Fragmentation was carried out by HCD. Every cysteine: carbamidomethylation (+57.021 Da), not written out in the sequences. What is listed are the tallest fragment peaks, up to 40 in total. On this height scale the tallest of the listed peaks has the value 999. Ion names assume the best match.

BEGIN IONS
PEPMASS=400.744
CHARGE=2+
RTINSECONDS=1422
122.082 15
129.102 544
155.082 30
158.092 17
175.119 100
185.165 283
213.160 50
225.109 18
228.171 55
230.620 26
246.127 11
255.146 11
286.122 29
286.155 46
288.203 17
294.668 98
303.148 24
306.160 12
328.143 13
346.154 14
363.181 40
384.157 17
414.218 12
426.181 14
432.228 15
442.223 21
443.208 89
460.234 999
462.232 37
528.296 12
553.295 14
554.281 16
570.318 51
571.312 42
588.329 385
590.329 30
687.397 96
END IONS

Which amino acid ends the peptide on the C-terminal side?
R, arginine.

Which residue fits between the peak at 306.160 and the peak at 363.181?
Peak-to-peak difference 57.021; matches glycine (G), residue mass 57.021.

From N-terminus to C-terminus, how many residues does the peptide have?
7 residues long.

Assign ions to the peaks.
175.119 y1, 306.160 y2, 363.181 y3, 460.234 y4, 230.620 y4 2+, 588.329 y5, 294.668 y5 2+, 687.397 y6, 213.160 b2, 158.092 y1-NH3, 346.154 y3-NH3, 442.223 y4-H2O, 443.208 y4-NH3, 286.155 y5-NH3 2+, 185.165 a2, 155.082 PG internal, 228.171 VK internal, 286.122 PGM internal, 414.218 KPGM internal

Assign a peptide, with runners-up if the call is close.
{"IVKPGMR": 0.99}

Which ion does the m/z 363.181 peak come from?
The ion y3 gives the peak at m/z 363.181; it corresponds to the last 3 residues (GMR), charge 1+.